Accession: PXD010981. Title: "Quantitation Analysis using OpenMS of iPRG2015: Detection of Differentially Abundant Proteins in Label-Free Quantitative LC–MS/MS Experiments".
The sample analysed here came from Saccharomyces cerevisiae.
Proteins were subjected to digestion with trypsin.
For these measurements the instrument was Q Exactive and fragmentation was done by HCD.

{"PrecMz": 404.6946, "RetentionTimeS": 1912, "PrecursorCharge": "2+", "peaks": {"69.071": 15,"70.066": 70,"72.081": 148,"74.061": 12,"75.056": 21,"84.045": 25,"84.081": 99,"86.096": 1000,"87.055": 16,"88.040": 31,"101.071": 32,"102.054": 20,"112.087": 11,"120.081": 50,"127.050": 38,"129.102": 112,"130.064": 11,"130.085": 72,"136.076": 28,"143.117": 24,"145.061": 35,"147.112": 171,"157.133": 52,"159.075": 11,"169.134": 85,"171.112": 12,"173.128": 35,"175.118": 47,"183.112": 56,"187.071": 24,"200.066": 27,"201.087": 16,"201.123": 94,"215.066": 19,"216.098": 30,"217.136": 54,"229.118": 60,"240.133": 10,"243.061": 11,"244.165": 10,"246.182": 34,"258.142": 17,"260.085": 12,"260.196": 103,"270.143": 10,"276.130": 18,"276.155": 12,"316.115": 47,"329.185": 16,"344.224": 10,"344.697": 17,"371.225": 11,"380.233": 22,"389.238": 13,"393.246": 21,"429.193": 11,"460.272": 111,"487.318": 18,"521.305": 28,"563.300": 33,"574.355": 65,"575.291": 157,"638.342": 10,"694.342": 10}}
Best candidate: (cam)-DDGAFVK
Certainty: 45%
Neutral mass: 807.375 Da
Assigned peaks:
- 72.081: imm V
- 84.081: imm K-NH3
- 88.040: imm D
- 120.081: imm F
- 129.102: y1-H2O
- 130.085: y1-NH3
- 145.061: a1
- 147.112: y1
- 246.182: y2
- 260.085: a2
- 393.246: y3
- 521.305: y5